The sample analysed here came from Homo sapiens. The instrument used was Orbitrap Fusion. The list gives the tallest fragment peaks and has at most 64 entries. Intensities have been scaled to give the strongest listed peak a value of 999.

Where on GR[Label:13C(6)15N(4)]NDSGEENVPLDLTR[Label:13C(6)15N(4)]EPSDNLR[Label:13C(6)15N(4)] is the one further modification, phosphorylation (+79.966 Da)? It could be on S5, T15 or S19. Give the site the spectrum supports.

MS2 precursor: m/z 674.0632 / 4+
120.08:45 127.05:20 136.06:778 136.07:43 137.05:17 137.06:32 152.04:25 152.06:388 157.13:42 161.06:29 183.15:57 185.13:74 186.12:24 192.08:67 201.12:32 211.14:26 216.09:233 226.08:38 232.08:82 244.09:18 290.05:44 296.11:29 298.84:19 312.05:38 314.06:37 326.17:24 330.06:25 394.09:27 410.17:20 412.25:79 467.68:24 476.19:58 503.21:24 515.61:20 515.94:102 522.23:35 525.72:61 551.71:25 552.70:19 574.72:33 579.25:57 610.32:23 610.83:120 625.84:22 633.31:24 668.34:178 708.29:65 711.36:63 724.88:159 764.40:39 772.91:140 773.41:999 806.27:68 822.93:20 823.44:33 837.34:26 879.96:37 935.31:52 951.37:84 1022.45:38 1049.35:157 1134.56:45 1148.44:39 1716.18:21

Ion evidence (y(11)++ at 668.34, y(12)++ at 724.88 and y(13)++ at 773.41) fits S5, not T15. y(11)++ at 668.34, y(12)++ at 724.88 and y(13)++ at 773.41 can be matched with the modification on S5, but not with it on S19. The modification is located at S5, i.e. GR[Label:13C(6)15N(4)]NDS[Phospho]GEENVPLDLTR[Label:13C(6)15N(4)]EPSDNLR[Label:13C(6)15N(4)].

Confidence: 99%
Interpreted peaks: 183.15 -> int PL-CO; 185.13 -> y(1); 211.14 -> int PL; 226.08 -> int EN-H2O; 244.09 -> int EN; 326.17 -> int PLD; 412.25 -> y(3); 476.19 -> b(9)-H3PO4++; 515.94 -> y(13)+++; 522.23 -> b(5)-H3PO4; 525.72 -> b(10)-H3PO4++; 574.72 -> b(10)++; 579.25 -> b(6)-H3PO4; 610.83 -> y(10)++; 668.34 -> y(11)++; 708.29 -> b(7)-H3PO4; 711.36 -> y(6); 724.88 -> y(12)++; 764.40 -> y(13)-H2O++; 773.41 -> y(13)++; 806.27 -> b(7); 822.93 -> y(14)++; 823.44 -> y(14)++ isotope; 837.34 -> b(8)-H3PO4; 879.96 -> y(15)++; 935.31 -> b(8); 951.37 -> b(9)-H3PO4; 1049.35 -> b(9)